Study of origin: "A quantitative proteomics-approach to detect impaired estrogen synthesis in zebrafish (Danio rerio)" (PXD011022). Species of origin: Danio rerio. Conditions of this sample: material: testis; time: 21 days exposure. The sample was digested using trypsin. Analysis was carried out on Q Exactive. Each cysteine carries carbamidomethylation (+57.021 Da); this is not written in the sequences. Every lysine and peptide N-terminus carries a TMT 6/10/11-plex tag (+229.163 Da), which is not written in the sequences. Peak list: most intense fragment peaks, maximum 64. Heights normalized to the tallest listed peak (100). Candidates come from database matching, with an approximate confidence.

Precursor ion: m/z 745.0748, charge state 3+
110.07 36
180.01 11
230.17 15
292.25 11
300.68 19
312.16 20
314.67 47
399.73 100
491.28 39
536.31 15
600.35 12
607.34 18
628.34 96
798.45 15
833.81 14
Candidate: GFGHIGIAVPDVYAACK
Confidence in the match: 90%
Modified residues: only the fixed ones; Molecular formula: C97[13C]8H163N23[15N]2O26S; Calculated monoisotopic mass: 2232.2131 Da; Mass error: -4.7 ppm; Intensity explained: 88%; Protein: Lactoylglutathione lyase (glo1, Q6P696); Protein positions: 119-135; Organism: Danio rerio; Neutral mass: 2232.203 Da; Residues the ladder does not order: G1-G3, I5-G6, I7-A14, C16-K17
Assigned peaks: 399.73 is b6 2+; 628.34 is b4; 314.67 is b4 2+; 491.28 is b3; 110.07 is imm. H; 312.16 is VPD internal; 607.34 is y3; 798.45 is b6; 536.31 is y2; 230.17 is whole tag; 600.35 is a4